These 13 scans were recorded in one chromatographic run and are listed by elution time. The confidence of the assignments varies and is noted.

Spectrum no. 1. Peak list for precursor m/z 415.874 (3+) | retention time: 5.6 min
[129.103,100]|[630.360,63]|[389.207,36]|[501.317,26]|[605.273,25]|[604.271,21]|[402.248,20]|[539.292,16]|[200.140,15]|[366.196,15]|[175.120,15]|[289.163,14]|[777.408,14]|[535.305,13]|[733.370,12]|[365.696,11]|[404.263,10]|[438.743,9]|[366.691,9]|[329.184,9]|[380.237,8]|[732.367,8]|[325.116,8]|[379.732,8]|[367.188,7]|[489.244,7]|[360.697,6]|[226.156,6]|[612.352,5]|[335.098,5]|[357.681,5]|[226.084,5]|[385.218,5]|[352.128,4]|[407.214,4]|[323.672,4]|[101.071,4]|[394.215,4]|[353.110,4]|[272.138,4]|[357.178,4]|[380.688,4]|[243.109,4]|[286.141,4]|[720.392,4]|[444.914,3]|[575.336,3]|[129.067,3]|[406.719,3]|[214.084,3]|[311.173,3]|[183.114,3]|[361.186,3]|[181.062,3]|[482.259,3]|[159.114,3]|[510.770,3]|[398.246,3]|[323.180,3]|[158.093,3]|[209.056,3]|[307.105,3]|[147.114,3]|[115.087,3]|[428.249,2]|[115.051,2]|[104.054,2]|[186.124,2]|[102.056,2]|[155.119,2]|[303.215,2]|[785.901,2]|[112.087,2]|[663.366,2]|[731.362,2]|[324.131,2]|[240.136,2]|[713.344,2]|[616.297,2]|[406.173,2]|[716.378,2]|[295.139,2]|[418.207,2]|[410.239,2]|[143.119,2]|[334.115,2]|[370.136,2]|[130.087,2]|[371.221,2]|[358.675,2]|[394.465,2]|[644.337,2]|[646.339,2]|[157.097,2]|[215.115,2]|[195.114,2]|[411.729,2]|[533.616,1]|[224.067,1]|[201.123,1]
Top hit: (pyro)-ENGSVGGQMTKR (fair)
Annotated peaks:
m/z 389.207: y7^2
m/z 175.120: y1
m/z 777.408: y7
m/z 535.305: y4
m/z 404.263: y3
m/z 438.743: y8^2
m/z 360.697: y6^2
m/z 226.084: b2
m/z 352.128: b4-18
m/z 323.672: y5-17^2
m/z 101.071: immonium Q
m/z 353.110: b4-17
m/z 243.109: internal-GGQ
m/z 720.392: y6
m/z 482.259: y9^2
m/z 510.770: y10^2
m/z 323.180: y5-18^2
m/z 158.093: y1-17
m/z 209.056: b2-17
m/z 104.054: immonium M
m/z 102.056: immonium E
m/z 303.215: y2
m/z 112.087: immonium R-17
m/z 663.366: y5
m/z 370.136: b4
m/z 646.339: y5-17

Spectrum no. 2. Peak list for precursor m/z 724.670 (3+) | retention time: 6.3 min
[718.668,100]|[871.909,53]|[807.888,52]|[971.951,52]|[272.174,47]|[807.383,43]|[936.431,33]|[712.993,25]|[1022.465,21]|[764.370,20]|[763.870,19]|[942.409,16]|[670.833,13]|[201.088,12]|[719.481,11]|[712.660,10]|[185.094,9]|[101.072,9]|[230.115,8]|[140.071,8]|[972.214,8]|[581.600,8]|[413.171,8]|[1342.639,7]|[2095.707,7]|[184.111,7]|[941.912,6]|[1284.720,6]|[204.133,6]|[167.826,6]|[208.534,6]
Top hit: QTAEESGESGRVKEEN(-nh3)GEPR (speculative)
Annotated peaks:
m/z 718.668: precursor-18^3
m/z 871.909: y16^2
m/z 807.888: y15^2 M+1
m/z 971.951: y18^2
m/z 272.174: y2
m/z 807.383: y15^2
m/z 936.431: y17^2
m/z 1022.465: y19^2
m/z 764.370: y14^2 M+1
m/z 763.870: y14^2
m/z 942.409: b18-17^2
m/z 670.833: y12^2
m/z 201.088: internal-AE
m/z 101.072: a1
m/z 230.115: b2
m/z 413.171: b4-17
m/z 1342.639: b13-17
m/z 941.912: b18-18^2

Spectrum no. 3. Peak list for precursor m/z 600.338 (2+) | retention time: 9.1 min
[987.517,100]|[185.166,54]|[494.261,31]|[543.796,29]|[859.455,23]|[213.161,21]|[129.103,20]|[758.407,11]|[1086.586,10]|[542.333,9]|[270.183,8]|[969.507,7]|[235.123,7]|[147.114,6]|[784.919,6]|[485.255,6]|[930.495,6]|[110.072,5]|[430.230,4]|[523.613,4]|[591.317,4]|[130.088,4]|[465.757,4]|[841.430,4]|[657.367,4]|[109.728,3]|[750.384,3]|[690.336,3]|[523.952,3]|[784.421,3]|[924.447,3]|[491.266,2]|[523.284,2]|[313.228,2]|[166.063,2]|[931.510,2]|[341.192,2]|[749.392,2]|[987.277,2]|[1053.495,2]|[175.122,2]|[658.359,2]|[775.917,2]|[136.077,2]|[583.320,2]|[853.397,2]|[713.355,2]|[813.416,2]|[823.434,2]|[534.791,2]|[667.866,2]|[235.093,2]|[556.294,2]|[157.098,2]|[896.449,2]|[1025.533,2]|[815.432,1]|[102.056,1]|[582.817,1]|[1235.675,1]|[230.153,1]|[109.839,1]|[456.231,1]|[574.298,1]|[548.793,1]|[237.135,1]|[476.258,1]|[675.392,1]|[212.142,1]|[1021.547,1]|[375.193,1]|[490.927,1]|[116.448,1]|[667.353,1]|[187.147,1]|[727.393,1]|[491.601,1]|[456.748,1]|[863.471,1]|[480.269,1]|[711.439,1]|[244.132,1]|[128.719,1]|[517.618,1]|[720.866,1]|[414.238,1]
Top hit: IVGATTDKN(-nh3)GLK (fair)
Annotated peaks:
m/z 987.517: y10
m/z 185.166: a2
m/z 494.261: y10^2
m/z 543.796: y11^2
m/z 859.455: y8
m/z 213.161: b2
m/z 129.103: y1-18
m/z 758.407: y7
m/z 1086.586: y11
m/z 542.333: y5
m/z 270.183: b3
m/z 969.507: y10-18
m/z 147.114: y1
m/z 485.255: y10-18^2
m/z 930.495: y9
m/z 430.230: y8^2
m/z 130.088: y1-17
m/z 657.367: y6
m/z 534.791: y11-18^2
m/z 157.098: internal-VG
m/z 456.748: y9-18^2
m/z 244.132: internal-DK
m/z 414.238: y4

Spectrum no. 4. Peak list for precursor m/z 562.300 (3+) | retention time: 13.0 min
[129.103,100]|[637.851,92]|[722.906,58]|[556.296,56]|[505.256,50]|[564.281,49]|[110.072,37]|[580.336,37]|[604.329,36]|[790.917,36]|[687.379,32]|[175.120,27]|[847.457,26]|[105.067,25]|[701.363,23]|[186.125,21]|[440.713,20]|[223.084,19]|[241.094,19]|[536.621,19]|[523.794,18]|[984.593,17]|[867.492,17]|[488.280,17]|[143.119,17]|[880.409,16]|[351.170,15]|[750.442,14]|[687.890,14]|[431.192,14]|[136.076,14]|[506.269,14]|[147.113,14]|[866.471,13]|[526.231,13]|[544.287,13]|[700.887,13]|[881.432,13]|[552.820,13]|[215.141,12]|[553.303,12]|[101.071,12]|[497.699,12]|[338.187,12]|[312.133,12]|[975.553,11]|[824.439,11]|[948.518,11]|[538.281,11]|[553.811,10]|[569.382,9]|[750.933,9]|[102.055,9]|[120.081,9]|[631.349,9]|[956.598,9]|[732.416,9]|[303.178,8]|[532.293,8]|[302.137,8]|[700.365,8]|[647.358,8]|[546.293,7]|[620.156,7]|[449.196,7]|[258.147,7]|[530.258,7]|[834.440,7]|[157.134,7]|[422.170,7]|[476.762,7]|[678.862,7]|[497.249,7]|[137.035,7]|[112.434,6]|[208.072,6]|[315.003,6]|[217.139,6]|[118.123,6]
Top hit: SH(ox)AVDLAKDKVAMQR (fair)
Annotated peaks:
m/z 637.851: y11^2
m/z 722.906: y13^2
m/z 556.296: precursor-18^3
m/z 505.256: y4
m/z 110.072: immonium H
m/z 580.336: y10^2
m/z 604.329: y5
m/z 790.917: y14-17^2
m/z 687.379: y12^2
m/z 175.120: y1
m/z 847.457: y7
m/z 223.084: b2-18
m/z 241.094: b2
m/z 523.794: y9^2
m/z 488.280: y8^2
m/z 526.231: b5
m/z 101.071: immonium Q
m/z 312.133: b3
m/z 975.553: y8
m/z 732.416: y6
m/z 303.178: y2
m/z 532.293: b10-18^2
m/z 678.862: y12-17^2

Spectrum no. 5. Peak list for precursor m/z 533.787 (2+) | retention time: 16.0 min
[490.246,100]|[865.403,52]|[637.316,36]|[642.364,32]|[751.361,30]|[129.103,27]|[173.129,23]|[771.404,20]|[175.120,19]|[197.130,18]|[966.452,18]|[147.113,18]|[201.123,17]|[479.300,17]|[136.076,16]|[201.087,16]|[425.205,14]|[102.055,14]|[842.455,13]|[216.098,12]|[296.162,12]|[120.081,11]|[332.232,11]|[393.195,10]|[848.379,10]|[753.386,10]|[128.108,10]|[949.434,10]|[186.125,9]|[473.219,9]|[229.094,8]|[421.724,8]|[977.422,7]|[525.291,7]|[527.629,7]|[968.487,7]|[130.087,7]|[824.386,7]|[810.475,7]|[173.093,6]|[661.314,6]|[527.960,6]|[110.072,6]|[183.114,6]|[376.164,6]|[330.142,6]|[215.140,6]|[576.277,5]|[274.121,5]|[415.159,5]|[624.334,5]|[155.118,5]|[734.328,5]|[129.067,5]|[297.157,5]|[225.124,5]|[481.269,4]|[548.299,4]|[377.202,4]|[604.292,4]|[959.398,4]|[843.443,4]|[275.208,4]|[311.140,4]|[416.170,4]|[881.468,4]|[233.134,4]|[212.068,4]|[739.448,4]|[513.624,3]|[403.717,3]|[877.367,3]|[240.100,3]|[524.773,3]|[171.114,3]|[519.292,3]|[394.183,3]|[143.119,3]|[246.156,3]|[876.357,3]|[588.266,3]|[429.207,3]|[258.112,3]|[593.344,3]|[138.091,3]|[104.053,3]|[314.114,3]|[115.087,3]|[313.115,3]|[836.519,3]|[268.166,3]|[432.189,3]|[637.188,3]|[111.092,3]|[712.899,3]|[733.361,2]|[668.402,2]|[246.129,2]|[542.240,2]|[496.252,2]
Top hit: (pyro)-ELAEYFGKK (fair)
Annotated peaks:
m/z 642.364: y5
m/z 129.103: y1-18
m/z 771.404: y6
m/z 197.130: a2
m/z 147.113: y1
m/z 479.300: y4
m/z 136.076: immonium Y
m/z 425.205: b4
m/z 102.055: immonium E
m/z 842.455: y7
m/z 296.162: b3
m/z 120.081: immonium F
m/z 332.232: y3
m/z 753.386: y6-18
m/z 421.724: y7^2
m/z 130.087: y1-17
m/z 225.124: b2
m/z 377.202: y6-18^2
m/z 275.208: y2
m/z 524.773: precursor-18^2
m/z 588.266: b5
m/z 268.166: a3

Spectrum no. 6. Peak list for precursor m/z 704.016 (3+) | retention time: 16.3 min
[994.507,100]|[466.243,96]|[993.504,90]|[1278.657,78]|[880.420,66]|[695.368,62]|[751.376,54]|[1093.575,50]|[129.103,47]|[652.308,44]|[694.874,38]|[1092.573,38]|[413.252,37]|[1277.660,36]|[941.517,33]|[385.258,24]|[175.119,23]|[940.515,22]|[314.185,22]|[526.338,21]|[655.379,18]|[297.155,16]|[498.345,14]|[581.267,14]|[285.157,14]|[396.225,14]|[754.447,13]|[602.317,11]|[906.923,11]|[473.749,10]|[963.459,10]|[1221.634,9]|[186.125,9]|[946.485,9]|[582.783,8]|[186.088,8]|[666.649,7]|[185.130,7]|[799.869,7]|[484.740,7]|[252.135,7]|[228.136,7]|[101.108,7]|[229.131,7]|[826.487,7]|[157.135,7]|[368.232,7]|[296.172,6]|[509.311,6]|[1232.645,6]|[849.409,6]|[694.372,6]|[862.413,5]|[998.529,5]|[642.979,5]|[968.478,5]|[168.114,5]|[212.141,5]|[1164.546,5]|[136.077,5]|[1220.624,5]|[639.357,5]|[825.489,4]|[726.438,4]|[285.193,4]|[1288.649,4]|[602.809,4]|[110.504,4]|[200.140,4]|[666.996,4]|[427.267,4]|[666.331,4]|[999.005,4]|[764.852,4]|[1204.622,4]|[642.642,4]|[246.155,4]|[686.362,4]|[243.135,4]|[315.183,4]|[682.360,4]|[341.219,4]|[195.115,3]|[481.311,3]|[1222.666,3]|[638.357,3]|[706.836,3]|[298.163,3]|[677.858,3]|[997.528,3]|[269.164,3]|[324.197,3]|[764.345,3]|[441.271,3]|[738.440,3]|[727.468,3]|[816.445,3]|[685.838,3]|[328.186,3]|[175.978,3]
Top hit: LALDVADNKSDPGEATTAATK, carrying a sodium ion in place of a proton (+21.982 Da) at an undetermined site (tentative)
Annotated peaks:
m/z 129.103: y1-18
m/z 940.515: b9
m/z 906.923: y18^2
m/z 473.749: y10^2
m/z 963.459: y19^2
m/z 946.485: y10
m/z 582.783: b11^2
m/z 185.130: b2
m/z 799.869: y16^2
m/z 101.108: immonium K
m/z 157.135: a2
m/z 849.409: y17^2
m/z 642.979: y19^3 M+1
m/z 1164.546: b11
m/z 764.852: y15^2 M+1
m/z 642.642: y19^3
m/z 706.836: y14^2
m/z 764.345: y15^2

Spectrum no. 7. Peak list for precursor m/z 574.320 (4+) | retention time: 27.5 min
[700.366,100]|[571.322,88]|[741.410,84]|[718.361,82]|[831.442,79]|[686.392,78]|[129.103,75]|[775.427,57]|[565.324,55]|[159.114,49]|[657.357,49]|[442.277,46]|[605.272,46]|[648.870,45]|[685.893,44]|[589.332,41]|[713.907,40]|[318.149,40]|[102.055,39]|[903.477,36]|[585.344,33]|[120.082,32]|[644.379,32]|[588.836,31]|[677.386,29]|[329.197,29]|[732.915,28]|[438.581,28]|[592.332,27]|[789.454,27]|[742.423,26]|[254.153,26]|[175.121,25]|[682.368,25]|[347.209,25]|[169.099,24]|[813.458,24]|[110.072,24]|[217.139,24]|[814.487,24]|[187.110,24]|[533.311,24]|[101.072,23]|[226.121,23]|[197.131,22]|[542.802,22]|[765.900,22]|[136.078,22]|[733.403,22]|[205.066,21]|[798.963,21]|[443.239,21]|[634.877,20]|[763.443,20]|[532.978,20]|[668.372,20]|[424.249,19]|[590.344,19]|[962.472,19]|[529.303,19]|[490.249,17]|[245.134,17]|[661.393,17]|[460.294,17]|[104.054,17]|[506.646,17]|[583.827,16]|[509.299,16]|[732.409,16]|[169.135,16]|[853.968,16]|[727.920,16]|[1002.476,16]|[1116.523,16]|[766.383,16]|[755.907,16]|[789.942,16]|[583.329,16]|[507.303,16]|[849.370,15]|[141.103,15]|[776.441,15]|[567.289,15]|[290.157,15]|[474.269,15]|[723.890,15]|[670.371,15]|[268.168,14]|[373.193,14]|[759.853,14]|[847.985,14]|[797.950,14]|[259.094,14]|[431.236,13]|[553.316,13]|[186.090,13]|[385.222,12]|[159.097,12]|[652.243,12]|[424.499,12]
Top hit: unknown

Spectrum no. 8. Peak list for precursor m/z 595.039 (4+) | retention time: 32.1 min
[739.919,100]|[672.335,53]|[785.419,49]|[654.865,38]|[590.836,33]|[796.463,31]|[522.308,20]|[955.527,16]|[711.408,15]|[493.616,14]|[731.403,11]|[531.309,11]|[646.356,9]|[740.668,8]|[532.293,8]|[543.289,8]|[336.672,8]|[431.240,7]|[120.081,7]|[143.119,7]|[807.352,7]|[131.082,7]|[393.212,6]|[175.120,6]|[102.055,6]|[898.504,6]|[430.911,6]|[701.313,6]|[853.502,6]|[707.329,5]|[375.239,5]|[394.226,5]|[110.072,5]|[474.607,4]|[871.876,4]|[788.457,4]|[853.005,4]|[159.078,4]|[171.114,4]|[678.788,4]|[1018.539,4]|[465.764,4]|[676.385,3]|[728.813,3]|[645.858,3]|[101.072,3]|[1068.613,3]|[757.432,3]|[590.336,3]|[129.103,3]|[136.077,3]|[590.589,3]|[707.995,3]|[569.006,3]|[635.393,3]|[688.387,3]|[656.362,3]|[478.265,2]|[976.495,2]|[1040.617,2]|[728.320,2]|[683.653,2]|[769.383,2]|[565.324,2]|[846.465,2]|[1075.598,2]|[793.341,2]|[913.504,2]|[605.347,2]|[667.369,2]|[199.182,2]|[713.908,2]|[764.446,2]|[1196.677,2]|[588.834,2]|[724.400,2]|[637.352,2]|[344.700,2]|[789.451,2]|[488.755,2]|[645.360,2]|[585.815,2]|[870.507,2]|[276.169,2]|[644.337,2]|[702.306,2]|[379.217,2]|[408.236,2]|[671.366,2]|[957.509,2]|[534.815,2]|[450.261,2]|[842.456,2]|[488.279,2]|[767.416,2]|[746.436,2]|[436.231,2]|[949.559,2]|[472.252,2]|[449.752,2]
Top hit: SAVANAEHNLELNPDELFVTR plus a potassium ion in place of a proton (+37.956 Da), site not determined (tentative)
Annotated peaks:
m/z 522.308: y4
m/z 120.081: immonium F
m/z 807.352: b15^2
m/z 131.082: a2
m/z 175.120: y1
m/z 102.055: immonium E
m/z 701.313: b13^2
m/z 707.329: y18^3
m/z 375.239: y3
m/z 110.072: immonium H
m/z 871.876: b16^2
m/z 159.078: b2
m/z 635.393: y5
m/z 976.495: y8
m/z 683.653: y17^3
m/z 488.755: y8^2
m/z 276.169: y2

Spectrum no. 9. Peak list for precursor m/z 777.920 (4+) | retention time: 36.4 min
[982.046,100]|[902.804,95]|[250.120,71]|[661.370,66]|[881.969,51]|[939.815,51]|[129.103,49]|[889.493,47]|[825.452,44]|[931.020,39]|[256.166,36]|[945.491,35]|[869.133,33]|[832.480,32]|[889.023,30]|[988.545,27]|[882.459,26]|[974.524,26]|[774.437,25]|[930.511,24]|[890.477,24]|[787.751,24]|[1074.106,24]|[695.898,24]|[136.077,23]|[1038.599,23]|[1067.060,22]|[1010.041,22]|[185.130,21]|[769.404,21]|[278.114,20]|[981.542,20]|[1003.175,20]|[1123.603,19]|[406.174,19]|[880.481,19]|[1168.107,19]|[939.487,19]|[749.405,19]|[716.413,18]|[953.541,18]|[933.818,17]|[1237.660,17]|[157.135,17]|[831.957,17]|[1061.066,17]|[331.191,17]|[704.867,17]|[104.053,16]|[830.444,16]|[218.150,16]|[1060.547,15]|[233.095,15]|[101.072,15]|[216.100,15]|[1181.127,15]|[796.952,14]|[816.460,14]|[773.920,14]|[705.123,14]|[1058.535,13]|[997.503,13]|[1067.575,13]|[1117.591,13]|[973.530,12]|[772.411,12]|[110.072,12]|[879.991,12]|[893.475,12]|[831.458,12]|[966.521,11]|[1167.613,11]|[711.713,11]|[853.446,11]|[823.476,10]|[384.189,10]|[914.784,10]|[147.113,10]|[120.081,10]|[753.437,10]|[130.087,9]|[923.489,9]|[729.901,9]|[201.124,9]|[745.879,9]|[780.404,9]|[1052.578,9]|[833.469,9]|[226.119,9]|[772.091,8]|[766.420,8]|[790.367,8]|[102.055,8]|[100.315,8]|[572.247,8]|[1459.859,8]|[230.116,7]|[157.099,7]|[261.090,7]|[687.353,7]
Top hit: SQSVKPPELVIKPVQNDMEVDIPEFLR via the M+1 peak (fair) / SQSVKPPELVIKPVQN(deam)DMEVDIPEFLR (speculative) / SQSVKPPELVIKPVQ(deam)NDMEVDIPEFLR (speculative)
Organism: Acididesulfobacillus acetoxydans
Annotated peaks (best match):
m/z 661.370: y5
m/z 889.493: y7
m/z 825.452: a8
m/z 931.020: b17^2 M+1
m/z 988.545: y8
m/z 774.437: y6
m/z 930.511: b17^2
m/z 1168.107: b21^2 M+1
m/z 331.191: y5^2
m/z 104.053: immonium M
m/z 1060.547: b19^2
m/z 101.072: immonium Q
m/z 216.100: b2
m/z 1117.591: y9
m/z 966.521: b9
m/z 1167.613: b21^2
m/z 853.446: b8
m/z 384.189: b4-18
m/z 120.081: immonium F
m/z 102.055: immonium E

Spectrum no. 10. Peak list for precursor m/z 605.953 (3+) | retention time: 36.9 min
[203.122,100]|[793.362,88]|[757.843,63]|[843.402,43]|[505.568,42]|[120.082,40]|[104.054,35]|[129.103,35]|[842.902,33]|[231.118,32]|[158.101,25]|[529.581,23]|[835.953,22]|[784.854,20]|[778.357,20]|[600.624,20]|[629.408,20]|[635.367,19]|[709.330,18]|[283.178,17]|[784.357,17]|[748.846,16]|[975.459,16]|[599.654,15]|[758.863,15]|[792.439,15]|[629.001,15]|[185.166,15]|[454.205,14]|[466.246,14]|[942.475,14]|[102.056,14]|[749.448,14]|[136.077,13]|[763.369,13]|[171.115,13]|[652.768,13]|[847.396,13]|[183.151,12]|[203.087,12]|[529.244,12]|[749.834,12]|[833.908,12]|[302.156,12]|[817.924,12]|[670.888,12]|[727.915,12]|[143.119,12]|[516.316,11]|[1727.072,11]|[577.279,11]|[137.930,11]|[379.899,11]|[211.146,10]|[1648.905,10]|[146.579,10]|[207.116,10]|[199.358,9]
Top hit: MVAPIVEELSNEYAGR with a potassium ion in place of a proton (+37.956 Da); the site is not settled (tentative)
Annotated peaks:
m/z 203.122: a2
m/z 793.362: y14^2
m/z 757.843: y13^2
m/z 843.402: y15^2 M+1
m/z 505.568: y13^3
m/z 104.054: immonium M
m/z 842.902: y15^2
m/z 231.118: b2
m/z 529.581: y14^3 M+1
m/z 784.854: y14-17^2
m/z 778.357: b7
m/z 709.330: y6
m/z 784.357: y14-18^2
m/z 748.846: y13-18^2
m/z 466.246: y4
m/z 102.056: immonium E
m/z 136.077: immonium Y
m/z 171.115: internal-VA
m/z 652.768: y11^2
m/z 183.151: internal-PI-28
m/z 529.244: y14^3
m/z 833.908: y15-18^2
m/z 302.156: b3
m/z 143.119: internal-VA-28
m/z 577.279: y5-18
m/z 211.146: internal-PI

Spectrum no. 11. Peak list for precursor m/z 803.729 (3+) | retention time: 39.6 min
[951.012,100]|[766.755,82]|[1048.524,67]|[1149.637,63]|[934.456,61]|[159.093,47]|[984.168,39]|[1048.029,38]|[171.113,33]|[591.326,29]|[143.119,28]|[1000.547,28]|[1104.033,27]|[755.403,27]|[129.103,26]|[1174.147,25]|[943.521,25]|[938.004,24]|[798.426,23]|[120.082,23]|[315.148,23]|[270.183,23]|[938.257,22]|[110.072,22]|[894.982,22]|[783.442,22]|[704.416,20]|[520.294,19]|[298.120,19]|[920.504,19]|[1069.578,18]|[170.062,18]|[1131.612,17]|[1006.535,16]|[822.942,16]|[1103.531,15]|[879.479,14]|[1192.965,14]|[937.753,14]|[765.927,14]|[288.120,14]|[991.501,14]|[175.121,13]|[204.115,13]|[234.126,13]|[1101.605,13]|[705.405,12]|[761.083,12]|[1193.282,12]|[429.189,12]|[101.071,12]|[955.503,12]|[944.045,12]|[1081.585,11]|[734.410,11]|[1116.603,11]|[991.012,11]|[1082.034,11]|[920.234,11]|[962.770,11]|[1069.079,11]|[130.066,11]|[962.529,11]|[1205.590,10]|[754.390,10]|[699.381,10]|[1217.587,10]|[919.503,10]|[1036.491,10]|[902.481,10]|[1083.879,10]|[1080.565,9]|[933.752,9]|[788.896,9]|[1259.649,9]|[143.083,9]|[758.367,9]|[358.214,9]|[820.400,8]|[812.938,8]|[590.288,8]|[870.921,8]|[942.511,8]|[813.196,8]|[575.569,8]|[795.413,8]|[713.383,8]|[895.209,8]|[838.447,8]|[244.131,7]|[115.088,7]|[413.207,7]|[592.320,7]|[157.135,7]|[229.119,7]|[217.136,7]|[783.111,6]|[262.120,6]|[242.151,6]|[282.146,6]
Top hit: WQNIGADDPVVWSSQIAPFTR with a sodium ion in place of a proton (+21.982 Da) (unlocalised) (tentative)
Annotated peaks:
m/z 1048.524: y19^2 M+1
m/z 934.456: y17^2
m/z 159.093: immonium W
m/z 1048.029: y19^2
m/z 591.326: y5
m/z 1104.033: y20-17^2 M+1
m/z 120.082: immonium F
m/z 315.148: b2
m/z 704.416: y6
m/z 520.294: y4
m/z 298.120: b2-17
m/z 1006.535: y9
m/z 1103.531: y20-17^2
m/z 175.121: y1
m/z 429.189: b3
m/z 101.071: immonium Q
m/z 991.012: y18^2
m/z 1217.587: b11
m/z 919.503: y8
m/z 902.481: y8-17
m/z 242.151: internal-IGA

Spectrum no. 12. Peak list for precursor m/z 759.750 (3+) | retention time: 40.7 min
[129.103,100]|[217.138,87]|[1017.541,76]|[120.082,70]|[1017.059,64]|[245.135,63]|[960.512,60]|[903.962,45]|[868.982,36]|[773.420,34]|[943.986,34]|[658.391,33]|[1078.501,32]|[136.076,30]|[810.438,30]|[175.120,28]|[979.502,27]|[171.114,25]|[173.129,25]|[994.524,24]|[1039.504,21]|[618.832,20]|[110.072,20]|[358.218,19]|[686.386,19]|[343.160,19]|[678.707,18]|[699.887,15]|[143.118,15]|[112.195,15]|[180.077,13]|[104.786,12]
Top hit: MIIIGERIN(deam)GMFKDIGEALR (fair)
Annotated peaks:
m/z 217.138: a2
m/z 120.082: immonium F
m/z 1017.059: y18^2
m/z 245.135: b2
m/z 960.512: y17^2
m/z 903.962: y16^2
m/z 773.420: y7
m/z 658.391: y6
m/z 175.120: y1
m/z 171.114: internal-IG
m/z 618.832: y11^2
m/z 358.218: b3
m/z 143.118: internal-IG-28

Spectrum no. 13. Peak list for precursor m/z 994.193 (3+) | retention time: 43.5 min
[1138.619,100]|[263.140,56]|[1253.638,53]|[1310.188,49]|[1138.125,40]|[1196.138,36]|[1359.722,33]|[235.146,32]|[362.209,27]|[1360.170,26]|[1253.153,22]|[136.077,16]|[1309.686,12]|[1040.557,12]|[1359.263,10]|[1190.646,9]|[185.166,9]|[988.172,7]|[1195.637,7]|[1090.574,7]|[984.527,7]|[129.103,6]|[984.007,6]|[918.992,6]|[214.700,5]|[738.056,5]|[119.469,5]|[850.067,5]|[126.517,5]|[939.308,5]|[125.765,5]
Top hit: VYVIDDPVLEN(deam)FRTEPYAEAITGLVR (speculative)
Annotated peaks:
m/z 1138.619: y20^2
m/z 263.140: b2
m/z 1253.638: y22^2
m/z 1310.188: y23^2
m/z 1196.138: y21^2
m/z 1359.722: y24^2
m/z 235.146: a2
m/z 362.209: b3
m/z 136.077: immonium Y
m/z 1040.557: y18^2
m/z 988.172: precursor-18^3
m/z 984.007: y17^2

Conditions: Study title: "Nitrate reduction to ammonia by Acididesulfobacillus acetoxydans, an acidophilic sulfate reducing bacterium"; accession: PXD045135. The sample comes from Acididesulfobacillus acetoxydans. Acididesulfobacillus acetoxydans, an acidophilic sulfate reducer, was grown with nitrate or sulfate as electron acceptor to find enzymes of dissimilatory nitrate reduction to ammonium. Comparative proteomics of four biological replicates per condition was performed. Recorded for this sample: strain: DSM 29876; material: cells; medium: anoxic basal medium with glycerol and yeast extract; time: mid-exponential phase; treatment: nitrate as electron acceptor (20 mM nitrate). Protein cleavage by trypsin. Acquired on Orbitrap Exploris 480 with HCD.